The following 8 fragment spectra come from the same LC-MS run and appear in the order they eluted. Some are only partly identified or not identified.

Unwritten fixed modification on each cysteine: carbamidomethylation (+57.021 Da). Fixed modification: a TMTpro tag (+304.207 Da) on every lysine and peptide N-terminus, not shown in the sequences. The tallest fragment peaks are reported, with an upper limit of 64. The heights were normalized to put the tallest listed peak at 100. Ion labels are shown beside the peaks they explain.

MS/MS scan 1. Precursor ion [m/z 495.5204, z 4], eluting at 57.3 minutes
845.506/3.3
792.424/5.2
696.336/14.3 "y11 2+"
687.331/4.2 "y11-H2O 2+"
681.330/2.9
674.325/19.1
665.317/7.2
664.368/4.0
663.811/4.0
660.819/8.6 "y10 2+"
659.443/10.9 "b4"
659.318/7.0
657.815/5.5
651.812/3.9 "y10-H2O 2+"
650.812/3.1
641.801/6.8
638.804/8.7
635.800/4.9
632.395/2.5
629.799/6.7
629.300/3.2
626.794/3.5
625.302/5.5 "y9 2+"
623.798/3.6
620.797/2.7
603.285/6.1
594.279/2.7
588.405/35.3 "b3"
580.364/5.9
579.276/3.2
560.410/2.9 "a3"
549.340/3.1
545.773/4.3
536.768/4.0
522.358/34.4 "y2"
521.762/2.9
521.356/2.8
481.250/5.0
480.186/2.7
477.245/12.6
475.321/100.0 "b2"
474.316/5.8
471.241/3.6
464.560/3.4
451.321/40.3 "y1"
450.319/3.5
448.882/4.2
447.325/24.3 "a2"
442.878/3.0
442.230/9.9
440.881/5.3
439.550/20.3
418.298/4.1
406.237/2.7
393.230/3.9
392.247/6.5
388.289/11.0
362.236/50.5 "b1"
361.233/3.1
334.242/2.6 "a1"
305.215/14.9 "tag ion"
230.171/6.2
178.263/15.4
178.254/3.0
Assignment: GILAADESTGSIAK + a calcium ion in place of two protons (+37.947 Da) (site open) (confidence 90%)

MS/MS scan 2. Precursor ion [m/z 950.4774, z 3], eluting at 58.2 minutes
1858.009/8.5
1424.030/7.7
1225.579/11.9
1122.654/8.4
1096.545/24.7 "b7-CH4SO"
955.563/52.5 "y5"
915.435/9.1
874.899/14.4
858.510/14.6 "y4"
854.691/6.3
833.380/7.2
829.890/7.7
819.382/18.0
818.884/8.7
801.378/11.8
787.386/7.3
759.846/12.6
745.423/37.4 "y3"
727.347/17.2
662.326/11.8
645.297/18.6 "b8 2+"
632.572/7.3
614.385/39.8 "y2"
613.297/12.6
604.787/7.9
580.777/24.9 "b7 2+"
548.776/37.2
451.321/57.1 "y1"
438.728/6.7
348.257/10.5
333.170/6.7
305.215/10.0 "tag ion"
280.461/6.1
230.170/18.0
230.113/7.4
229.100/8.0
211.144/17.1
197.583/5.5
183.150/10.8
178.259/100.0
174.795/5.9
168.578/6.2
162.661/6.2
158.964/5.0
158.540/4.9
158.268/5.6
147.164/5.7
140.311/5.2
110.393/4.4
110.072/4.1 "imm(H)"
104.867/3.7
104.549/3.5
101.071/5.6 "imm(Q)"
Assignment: RGHNEM[Oxidation]DEPMFTQPLMYK selected as M+1 (confidence 85%)
Calculated mass: 2847.4003 Da; Share of listed intensity explained: 37%; Backbone bonds with an ion: 7 of 17; Protein match: 2-oxoglutarate dehydrogenase-like, mitochondrial (Ogdhl, E9Q7L0)

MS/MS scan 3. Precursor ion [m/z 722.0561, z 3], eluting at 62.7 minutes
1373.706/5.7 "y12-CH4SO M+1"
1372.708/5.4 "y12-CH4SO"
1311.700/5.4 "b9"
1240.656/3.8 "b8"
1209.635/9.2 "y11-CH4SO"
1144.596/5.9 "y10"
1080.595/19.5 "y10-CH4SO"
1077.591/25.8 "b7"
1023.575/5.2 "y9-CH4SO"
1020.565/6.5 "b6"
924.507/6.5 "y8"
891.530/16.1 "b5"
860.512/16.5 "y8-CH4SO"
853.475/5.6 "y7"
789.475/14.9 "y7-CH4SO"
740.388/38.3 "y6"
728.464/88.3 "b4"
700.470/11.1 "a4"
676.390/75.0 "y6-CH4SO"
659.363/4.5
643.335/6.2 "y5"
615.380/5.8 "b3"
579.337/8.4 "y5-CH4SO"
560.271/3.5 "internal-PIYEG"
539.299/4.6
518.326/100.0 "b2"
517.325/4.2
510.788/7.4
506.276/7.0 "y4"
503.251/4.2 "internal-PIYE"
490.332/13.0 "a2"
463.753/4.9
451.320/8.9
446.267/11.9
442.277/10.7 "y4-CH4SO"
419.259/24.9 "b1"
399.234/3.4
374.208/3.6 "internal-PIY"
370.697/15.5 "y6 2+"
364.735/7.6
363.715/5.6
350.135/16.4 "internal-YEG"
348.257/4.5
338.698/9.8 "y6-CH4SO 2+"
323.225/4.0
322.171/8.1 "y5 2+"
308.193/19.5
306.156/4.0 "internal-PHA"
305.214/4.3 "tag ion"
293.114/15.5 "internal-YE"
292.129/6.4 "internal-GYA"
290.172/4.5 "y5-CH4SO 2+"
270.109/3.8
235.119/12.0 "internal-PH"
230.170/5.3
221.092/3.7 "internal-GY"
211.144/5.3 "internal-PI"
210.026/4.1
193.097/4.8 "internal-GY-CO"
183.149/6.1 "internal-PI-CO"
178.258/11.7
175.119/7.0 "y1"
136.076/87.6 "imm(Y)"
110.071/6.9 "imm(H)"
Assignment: NVPIYEGYALPHAIM[Oxidation]R (confidence 98%)
Calculated mass: 2163.1471 Da; Share of listed intensity explained: 87%; Backbone bonds with an ion: 13 of 15; Specificity: one end was not made by the enzyme

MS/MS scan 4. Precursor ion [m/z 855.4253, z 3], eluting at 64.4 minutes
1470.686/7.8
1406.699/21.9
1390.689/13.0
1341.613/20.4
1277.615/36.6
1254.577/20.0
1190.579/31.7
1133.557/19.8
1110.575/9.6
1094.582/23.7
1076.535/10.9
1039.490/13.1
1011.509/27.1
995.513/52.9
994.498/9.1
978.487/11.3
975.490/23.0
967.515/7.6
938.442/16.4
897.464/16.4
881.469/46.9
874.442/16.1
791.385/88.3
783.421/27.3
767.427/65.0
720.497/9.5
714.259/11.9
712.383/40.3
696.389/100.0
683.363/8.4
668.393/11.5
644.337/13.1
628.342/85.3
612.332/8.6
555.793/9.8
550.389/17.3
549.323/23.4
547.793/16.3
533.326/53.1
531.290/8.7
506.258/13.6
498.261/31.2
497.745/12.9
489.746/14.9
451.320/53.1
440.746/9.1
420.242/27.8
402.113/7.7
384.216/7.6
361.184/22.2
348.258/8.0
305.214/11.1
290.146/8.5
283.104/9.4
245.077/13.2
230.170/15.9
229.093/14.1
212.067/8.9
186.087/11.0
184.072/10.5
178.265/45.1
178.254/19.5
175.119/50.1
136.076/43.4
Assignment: no reliable match

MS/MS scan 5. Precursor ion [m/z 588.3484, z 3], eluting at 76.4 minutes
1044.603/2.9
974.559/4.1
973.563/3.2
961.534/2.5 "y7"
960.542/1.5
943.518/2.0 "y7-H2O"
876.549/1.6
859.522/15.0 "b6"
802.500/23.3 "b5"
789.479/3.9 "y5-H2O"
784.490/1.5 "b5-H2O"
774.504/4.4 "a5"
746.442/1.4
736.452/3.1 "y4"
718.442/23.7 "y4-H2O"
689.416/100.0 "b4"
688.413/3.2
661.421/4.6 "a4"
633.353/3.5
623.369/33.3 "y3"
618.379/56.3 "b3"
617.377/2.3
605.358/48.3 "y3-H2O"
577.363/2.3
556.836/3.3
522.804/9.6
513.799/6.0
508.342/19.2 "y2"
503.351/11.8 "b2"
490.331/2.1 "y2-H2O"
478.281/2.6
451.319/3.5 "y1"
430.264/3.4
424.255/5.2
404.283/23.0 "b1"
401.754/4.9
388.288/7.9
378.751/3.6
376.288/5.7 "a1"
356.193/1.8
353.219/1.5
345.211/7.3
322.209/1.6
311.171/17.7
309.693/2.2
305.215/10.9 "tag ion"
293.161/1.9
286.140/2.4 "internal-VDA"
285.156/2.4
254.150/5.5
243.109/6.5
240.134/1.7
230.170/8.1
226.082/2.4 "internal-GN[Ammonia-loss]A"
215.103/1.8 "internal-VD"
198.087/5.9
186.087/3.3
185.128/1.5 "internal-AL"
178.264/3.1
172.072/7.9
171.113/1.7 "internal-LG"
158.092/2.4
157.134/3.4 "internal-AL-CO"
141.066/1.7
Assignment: VVDALGN[Ammonia-loss]AIDGK (confidence 50%)

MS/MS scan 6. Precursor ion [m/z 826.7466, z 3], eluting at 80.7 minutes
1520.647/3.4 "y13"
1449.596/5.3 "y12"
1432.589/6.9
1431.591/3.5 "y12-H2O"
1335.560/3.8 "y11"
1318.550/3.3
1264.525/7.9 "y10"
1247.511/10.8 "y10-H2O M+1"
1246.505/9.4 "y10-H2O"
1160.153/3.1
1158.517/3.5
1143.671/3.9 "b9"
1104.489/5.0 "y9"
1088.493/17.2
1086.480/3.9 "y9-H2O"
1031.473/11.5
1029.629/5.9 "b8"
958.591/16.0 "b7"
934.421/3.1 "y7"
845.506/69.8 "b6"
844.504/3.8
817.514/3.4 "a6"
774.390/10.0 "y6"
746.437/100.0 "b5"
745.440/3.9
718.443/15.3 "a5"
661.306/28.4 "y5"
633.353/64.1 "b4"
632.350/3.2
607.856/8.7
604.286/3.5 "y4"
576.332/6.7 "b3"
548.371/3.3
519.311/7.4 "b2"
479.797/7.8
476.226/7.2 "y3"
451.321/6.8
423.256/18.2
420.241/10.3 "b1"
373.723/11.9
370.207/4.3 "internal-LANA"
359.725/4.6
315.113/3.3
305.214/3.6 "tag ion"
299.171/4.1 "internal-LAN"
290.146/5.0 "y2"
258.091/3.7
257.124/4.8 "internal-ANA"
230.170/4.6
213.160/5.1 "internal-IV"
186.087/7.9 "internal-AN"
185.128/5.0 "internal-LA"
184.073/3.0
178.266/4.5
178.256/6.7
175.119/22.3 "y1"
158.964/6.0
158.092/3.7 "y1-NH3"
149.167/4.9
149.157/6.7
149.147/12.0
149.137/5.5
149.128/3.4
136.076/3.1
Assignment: DVGGIVLANACGP[Oxidation]CIGQWDR (confidence 45%)

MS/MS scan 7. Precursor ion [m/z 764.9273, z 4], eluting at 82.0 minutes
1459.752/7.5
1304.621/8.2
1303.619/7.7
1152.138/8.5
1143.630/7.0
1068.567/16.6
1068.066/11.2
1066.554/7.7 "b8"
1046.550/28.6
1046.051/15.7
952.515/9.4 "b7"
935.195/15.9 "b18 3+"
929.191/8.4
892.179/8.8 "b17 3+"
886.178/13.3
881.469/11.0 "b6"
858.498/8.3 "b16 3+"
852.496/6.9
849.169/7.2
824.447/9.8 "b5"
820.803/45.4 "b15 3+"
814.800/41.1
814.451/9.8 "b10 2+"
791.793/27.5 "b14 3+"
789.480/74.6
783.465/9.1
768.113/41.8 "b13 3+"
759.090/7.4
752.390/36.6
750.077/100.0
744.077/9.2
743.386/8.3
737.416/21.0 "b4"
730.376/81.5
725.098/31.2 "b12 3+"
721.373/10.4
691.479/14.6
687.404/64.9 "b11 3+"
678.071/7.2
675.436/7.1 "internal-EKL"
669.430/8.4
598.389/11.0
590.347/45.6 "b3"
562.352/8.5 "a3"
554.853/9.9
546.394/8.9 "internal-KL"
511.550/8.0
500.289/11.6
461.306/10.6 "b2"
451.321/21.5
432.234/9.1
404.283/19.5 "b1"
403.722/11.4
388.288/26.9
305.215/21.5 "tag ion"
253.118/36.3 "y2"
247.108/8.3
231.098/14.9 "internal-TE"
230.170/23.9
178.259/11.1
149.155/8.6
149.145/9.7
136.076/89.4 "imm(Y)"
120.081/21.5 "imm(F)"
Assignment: VGEFSGANKEKLEASITEYA selected as M+1 (confidence 99%)
Calculated mass: 3054.6695 Da; Share of listed intensity explained: 45%; Backbone bonds with an ion: 17 of 19; Protein match: Thioredoxin (Txn, P10639)

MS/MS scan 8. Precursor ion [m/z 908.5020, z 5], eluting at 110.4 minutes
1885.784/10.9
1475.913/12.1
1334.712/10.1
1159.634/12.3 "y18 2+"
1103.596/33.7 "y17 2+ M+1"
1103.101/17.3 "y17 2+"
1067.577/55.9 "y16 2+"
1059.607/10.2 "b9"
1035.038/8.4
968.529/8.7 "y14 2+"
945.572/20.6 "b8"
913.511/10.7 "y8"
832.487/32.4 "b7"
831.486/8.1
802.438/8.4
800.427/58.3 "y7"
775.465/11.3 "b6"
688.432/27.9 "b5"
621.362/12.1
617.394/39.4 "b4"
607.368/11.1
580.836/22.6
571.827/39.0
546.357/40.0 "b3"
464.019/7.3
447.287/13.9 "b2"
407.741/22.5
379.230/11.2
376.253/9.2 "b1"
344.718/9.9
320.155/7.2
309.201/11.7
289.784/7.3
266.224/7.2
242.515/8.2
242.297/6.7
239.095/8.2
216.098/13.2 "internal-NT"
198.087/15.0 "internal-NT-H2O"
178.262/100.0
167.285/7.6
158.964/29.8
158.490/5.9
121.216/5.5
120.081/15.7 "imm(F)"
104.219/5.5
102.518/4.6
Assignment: AAVAASGLNTVLEGDGQFTLLAPTNEAFEKIPAETLNR selected as M+1 (confidence 90%)
Calculated mass: 4536.4361 Da; Share of listed intensity explained: 52%; Backbone bonds with an ion: 15 of 37

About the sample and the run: Source species: Mus musculus. Sample details: material: heart. The sample was digested using trypsin. Spectra were acquired by HCD fragmentation; the instrument was Orbitrap Fusion Lumos.